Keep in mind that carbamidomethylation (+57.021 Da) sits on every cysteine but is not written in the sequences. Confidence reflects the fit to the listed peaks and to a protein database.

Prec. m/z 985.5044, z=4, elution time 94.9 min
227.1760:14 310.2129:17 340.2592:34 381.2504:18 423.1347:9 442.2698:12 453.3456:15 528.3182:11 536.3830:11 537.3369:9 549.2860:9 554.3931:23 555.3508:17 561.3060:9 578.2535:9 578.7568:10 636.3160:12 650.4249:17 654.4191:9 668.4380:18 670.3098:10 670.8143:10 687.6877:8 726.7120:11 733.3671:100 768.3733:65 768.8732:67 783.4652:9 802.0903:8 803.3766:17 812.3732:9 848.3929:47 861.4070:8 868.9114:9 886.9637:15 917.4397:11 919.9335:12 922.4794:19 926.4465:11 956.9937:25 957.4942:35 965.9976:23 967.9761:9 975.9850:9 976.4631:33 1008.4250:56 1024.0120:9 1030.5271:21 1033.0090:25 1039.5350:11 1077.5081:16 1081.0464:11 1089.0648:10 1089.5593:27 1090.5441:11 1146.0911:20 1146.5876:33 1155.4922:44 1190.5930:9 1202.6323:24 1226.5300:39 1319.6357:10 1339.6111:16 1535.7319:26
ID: LIIITNPNVDHQAVDEASFVNIPVIAFCDPSTCLR - confident
Chemical formula: C174H276N46O54S2
Calculated monoisotopic mass: 3937.9706 Da
Share of listed intensity explained: 74%
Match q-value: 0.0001
Observed mass: 3937.988 Da
Annotation: y_4 = 549.2860; y_5 = 636.3160; y_6 = 733.3671; y_7 = 848.3929; y_8 = 1008.4250; y_9 = 1155.4922; y_9(2+) = 578.2535; y_10 = 1226.5300; y_11 = 1339.6111; y_11(2+) = 670.3098; y_13 = 1535.7319; y_13(2+) = 768.3733; b_2 = 227.1760; b_3 = 340.2592; b_4 = 453.3456; b_5 = 554.3931; b_6 = 668.4380; b_16(2+) = 886.9637; b_17(2+) = 922.4794; b_18(2+) = 965.9976; b_19(2+) = 1039.5350; b_20(2+) = 1089.0648; b_21(2+) = 1146.0911; b_22(2+) = 1202.6323; b_5-H2O = 536.3830; b_6-H2O = 650.4249; b_18-H2O(2+) = 956.9937; b_18-NH3(2+) = 957.4942; b_19-H2O(2+) = 1030.5271; int. IPV = 310.2129; int. PVIA = 381.2504; int. FCD = 423.1347; int. IITN = 442.2698; int. PVIAF = 528.3182; y_9(2+) isotope = 578.7568; y_11(2+) isotope = 670.8143; y_13(2+) isotope = 768.8732; b_21(2+) isotope = 1146.5876

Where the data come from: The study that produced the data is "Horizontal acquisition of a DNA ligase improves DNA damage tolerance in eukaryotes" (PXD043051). Material from Adineta vaga was analysed. Conditions of this sample: material: whole animal soluble protein extract. Protein digestion was performed with trypsin. Which instrument? timsTOF Pro.